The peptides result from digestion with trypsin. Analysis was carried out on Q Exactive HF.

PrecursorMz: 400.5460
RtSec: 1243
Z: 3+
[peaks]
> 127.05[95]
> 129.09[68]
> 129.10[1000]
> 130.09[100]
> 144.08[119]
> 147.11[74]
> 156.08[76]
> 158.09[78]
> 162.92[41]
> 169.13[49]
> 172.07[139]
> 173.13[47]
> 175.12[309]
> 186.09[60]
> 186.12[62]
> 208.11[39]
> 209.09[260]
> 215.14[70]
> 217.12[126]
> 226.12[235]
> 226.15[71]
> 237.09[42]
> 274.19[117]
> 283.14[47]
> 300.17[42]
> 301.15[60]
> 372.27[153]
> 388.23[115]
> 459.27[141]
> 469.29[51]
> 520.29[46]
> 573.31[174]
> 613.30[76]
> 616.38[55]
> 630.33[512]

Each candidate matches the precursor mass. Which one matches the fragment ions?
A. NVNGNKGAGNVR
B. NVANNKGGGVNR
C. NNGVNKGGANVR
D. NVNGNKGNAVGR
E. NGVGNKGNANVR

Answer: E
b and y ions matched to peaks: 4 for A, 2 for B, 5 for C, 2 for D and 7 for E.

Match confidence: 0.99
Fragment annotation:
mz,ion
630.33,y6
175.12,y1
573.31,y5
459.27,y4
172.07,b2
144.08,a2
274.19,y2
388.23,y3
158.09,y1-NH3
613.30,y6-NH3
300.17,internal GNK